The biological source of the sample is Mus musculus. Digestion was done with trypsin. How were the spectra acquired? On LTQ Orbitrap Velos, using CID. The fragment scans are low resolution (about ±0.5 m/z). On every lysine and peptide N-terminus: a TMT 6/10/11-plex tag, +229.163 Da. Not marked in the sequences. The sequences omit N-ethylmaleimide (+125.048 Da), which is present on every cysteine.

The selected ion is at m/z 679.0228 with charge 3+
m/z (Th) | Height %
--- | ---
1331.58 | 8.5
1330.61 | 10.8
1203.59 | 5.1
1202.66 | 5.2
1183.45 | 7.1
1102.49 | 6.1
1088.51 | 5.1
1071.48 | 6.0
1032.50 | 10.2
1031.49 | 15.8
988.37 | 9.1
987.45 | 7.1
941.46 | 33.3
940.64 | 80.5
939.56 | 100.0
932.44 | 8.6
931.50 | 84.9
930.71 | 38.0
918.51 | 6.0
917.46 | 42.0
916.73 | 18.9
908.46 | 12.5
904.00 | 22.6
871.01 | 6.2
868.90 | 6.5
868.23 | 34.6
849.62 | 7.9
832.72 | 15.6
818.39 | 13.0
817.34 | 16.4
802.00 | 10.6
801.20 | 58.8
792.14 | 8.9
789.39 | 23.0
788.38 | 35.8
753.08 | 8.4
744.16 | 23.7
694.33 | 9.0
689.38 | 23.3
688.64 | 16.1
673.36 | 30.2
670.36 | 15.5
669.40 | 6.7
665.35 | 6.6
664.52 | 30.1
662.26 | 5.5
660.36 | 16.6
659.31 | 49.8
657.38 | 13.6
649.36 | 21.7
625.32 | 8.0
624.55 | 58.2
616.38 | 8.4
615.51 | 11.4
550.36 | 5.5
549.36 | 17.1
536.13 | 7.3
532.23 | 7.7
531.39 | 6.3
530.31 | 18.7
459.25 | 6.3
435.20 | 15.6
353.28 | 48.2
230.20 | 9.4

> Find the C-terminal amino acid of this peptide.
R, that is, arginine.

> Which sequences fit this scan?
AASAEEQATIERNPYR (0.99)

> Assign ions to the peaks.
230.20: b3++, 353.28: y5++, 435.20: y3, 459.25: b3, 530.31: b4, 531.39: b4 M+1, 532.23: y4-NH3, 549.36: y4, 550.36: y4 M+1, 615.51: y10-H2O++, 624.55: y10++, 659.31: b5, 660.36: b5 M+1, 673.36: precursor-H2O+++, 744.16: b12++, 788.38: b6, 789.39: b6 M+1, 792.14: b13-H2O++, 801.20: b13++, 817.34: y6-NH3, 832.72: y14++, 849.62: b14++, 868.23: y15++, 930.71: b15++, 987.45: b8, 1031.49: y8-NH3, 1032.50: y8-NH3 M+1, 1071.48: b9-NH3, 1088.51: b9, 1102.49: y9-NH3, 1330.61: b11, 1331.58: b11 M+1

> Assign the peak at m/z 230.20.
For m/z 230.20, the assignment is b3++: the first 3 residues (AAS), charge 2+.

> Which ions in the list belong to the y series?
y3, y4, y5, y10, y14 and y15.

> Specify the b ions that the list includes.
b3, b4, b5, b6, b8, b9, b11, b12, b13, b14 and b15.

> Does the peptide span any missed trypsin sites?
Yes, 1: after R12.